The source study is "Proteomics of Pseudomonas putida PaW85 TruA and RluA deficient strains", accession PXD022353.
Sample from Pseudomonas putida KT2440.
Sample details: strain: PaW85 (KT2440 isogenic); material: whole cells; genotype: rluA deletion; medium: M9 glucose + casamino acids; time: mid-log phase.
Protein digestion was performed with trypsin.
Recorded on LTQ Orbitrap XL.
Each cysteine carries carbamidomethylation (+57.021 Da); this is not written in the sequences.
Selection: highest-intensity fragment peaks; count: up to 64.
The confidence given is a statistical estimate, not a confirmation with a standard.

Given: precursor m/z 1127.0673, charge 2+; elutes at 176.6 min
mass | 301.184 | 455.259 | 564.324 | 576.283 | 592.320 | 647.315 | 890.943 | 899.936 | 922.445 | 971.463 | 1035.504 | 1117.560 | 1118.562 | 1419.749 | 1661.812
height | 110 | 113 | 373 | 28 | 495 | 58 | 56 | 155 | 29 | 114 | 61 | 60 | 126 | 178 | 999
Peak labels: 301.184 (y3), 576.283 (y6), 647.315 (y7), 922.445 (y10), 1661.812 (y17), 899.936 (y18++), 455.259 (b5), 592.320 (b6), 1117.560 (b11), 890.943 (y18-H2O++), 564.324 (a6), 1118.562 (precursor-NH3++)
Call: AIAQAHPDALETLGFAAGSMGPK
How sure: 0.90
Other contenders: none found
Chemical formula: C99H157N27O31S | Precursor mass error: -2.6 ppm | Backbone bonds with an ion: 7 of 22 | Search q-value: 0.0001 | Organism: Pseudomonas putida | Observed mass: 2252.120 Da | Order taken from the database: A1-A5, P7-E11, T12-L13, G14-A16, G18-M20, G21-K23